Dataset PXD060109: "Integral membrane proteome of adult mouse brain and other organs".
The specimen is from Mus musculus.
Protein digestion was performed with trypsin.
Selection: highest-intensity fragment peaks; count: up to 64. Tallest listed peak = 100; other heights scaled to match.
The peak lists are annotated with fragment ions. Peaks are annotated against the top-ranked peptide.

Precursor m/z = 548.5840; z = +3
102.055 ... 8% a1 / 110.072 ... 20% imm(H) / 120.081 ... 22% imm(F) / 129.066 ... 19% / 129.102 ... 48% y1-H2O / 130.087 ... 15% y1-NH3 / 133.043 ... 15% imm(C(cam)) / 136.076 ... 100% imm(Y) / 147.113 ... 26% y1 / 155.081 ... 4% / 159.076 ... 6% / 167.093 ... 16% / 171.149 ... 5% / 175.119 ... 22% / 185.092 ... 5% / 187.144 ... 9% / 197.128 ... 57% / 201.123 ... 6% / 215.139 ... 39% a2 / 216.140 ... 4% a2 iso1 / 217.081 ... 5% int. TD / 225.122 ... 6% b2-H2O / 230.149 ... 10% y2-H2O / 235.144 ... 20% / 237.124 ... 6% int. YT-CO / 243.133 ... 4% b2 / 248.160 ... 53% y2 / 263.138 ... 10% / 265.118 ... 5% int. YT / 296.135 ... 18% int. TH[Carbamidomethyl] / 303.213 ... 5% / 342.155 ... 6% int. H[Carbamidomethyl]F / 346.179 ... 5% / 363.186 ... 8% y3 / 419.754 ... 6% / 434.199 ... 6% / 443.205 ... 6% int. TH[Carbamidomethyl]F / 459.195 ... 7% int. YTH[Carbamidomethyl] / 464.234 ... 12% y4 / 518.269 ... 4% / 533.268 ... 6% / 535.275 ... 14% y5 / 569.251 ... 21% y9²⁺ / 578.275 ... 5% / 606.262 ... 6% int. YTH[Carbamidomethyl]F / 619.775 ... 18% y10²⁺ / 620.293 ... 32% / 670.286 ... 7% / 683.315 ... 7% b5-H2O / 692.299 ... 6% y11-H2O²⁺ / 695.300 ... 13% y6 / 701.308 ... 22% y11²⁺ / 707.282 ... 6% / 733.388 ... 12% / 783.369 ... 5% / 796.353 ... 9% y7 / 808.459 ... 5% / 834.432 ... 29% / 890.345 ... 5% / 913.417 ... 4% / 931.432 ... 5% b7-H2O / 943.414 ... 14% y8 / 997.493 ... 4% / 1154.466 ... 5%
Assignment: EIYTH[Carbamidomethyl]FTC[Carbamidomethyl]ATDTK - very likely
PTMs: carbamidomethylation on H5 and carbamidomethylation on C8 | Chemical formula: C71H106N18O25S | Theoretical neutral mass: 1642.7297 Da | Precursor error: +0.3 ppm | Precursor neutral mass: 1642.730 Da | Order not shown by the fragments: E1-I2